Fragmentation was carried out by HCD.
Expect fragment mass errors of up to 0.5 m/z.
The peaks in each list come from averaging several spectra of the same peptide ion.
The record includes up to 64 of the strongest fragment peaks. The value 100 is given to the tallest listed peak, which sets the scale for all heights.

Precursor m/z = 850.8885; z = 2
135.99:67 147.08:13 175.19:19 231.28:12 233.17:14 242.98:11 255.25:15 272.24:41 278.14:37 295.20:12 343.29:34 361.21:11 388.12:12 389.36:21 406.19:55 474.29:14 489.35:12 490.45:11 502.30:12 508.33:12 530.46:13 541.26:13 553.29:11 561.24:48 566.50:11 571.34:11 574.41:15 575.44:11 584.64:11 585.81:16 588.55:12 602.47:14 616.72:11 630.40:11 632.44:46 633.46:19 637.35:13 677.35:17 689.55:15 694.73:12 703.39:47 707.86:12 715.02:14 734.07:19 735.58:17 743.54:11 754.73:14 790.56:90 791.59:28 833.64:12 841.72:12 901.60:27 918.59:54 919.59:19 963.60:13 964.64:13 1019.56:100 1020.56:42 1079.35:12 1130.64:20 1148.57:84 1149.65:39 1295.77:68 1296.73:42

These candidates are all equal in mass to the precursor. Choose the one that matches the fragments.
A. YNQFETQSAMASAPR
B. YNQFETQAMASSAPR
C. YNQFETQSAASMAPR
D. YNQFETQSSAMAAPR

C, sequence YNQFETQSAASMAPR.

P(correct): 0.99
Peak assignments:
175.19,y1
255.25,y2-17
272.24,y2
278.14,b2
343.29,y3
406.19,b3
474.29,y4
553.29,b4
561.24,y5
632.44,y6
633.46,y6 13C
703.39,y7
790.56,y8
791.59,y8 13C
918.59,y9
919.59,y9 13C
1019.56,y10
1020.56,y10 13C
1148.57,y11
1149.65,y11 13C
1295.77,y12
1296.73,y12 13C